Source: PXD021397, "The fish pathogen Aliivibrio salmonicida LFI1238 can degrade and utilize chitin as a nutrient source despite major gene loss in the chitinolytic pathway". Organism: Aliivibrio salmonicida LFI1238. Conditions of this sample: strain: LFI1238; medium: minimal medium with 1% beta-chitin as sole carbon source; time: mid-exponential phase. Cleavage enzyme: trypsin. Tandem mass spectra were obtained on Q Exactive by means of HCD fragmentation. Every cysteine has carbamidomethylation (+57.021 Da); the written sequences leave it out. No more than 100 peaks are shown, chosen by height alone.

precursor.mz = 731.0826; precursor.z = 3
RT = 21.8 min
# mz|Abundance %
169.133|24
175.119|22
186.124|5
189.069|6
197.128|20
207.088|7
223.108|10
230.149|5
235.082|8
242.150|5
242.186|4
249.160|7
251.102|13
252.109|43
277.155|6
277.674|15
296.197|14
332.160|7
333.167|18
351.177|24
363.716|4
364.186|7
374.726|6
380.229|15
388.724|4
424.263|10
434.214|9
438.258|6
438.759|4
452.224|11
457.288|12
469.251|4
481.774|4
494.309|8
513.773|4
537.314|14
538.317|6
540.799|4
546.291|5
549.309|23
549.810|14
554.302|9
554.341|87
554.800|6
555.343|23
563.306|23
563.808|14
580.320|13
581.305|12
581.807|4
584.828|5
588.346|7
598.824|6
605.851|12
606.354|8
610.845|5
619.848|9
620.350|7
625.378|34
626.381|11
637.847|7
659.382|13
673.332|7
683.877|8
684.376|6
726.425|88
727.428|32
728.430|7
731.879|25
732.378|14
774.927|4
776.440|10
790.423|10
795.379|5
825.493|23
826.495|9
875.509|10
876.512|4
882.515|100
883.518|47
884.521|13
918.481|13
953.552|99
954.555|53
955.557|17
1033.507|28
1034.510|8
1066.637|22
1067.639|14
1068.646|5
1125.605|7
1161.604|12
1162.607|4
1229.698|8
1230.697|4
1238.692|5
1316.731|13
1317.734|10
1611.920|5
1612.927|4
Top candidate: HNVTKPVVSYIAGVTAPPGKR
Estimated confidence: 99%
Modified residues: none | Calculated monoisotopic mass: 2190.2273 Da | Error: -0.6 ppm | Cleavages seen: 16 of 20 | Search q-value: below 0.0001 | Precursor neutral mass: 2190.226 Da | Order not fixed by the main ion series: H1-N2, P6-V7, P18-K20
Fragment annotation: 882.52 [y9], 953.55 [y10], 726.43 [y7], 554.34 [y5], 954.56 [y10 iso1], 883.52 [y9 iso1], 252.11 [b2], 625.38 [y6], 727.43 [y7 iso1], 351.18 [b3], 169.13 [internal PV-CO], 563.31 [b10(2+)], 555.34 [y5 iso1], 825.49 [y8], 175.12 [y1], 1066.64 [y11], 197.13 [internal PV], 333.17 [b3-H2O], 955.56 [y10 iso2], 380.23 [internal PPGK], 277.67 [y5(2+)], 537.31 [y5-NH3], 563.81 [b10(2+) iso1], 296.20 [internal PVV], 1067.64 [y11 iso1], 251.10 [internal SY], 580.32 [b5], 884.52 [y9 iso2], 1316.73 [y13], 457.29 [y4], 626.38 [y6 iso1], 452.22 [b4], 223.11 [internal SY-CO], 1317.73 [y13 iso1], 776.44 [b7], 875.51 [b8], 826.50 [y8 iso1], 619.85 [b11(2+)], 554.30 [b10-H2O(2+)], 434.21 [b4-H2O], 235.08 [b2-NH3], 1229.70 [y12], 683.88 [b13(2+)], 728.43 [y7 iso2], 1125.61 [b10], 364.19 [internal SYI], 620.35 [b11(2+) iso1], 249.16 [internal YI-CO], 438.26 [b8(2+)], 277.16 [internal YI], 684.38 [b13(2+) iso1], 538.32 [y5-NH3 iso1], 554.80 [b10-H2O(2+) iso1], 1611.92 [y16], 242.15 [internal IAG], 546.29 [internal PVVSY], 230.15 [internal TK], 610.85 [b11-H2O(2+)], 1068.65 [y11 iso2], 186.12 [internal GK], 1238.69 [b11], 481.77 [b9(2+)], 388.72 [b7(2+)], 363.72 [y7(2+)], 1230.70 [y12 iso1], 1612.93 [y16 iso1], 438.76 [b8(2+) iso1], 774.93 [b15-H2O(2+)], 876.51 [b8 iso1]